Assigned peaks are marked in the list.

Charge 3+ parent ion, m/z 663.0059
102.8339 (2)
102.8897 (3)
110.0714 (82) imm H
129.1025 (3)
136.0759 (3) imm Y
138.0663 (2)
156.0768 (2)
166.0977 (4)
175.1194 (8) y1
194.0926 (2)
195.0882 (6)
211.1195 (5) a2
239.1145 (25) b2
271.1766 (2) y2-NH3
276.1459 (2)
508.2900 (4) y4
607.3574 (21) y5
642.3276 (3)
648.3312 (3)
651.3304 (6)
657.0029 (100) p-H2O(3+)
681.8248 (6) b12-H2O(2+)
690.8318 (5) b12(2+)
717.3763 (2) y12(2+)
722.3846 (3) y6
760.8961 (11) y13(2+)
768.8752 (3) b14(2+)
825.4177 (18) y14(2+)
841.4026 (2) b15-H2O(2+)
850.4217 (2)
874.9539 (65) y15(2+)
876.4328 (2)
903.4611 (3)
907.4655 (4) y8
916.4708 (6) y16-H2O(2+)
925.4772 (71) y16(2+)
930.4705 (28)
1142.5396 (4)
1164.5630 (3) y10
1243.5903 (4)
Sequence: HTVESLREQGQDVGYIR (very strong)
Molecular formula: C84H135N27O29
Calculated monoisotopic mass: 1985.9919 Da
Organism: Methanococcus maripaludis
Precursor neutral mass: 1985.996 Da
Residues the ladder does not order: L6-R7, E8-Q9, G10-Q11, Y15-I16

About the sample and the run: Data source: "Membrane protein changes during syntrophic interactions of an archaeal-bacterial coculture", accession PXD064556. Species in the dataset: Nitratidesulfovibrio vulgaris str. Hildenborough and Methanococcus maripaludis S2. Recorded for this sample: treatment: monoculture; material: whole cells; medium: CCMA medium, anaerobic, 37 °C; time: stationary phase. Protease: trypsin. Instrument: Orbitrap Exploris 480; fragmentation: HCD.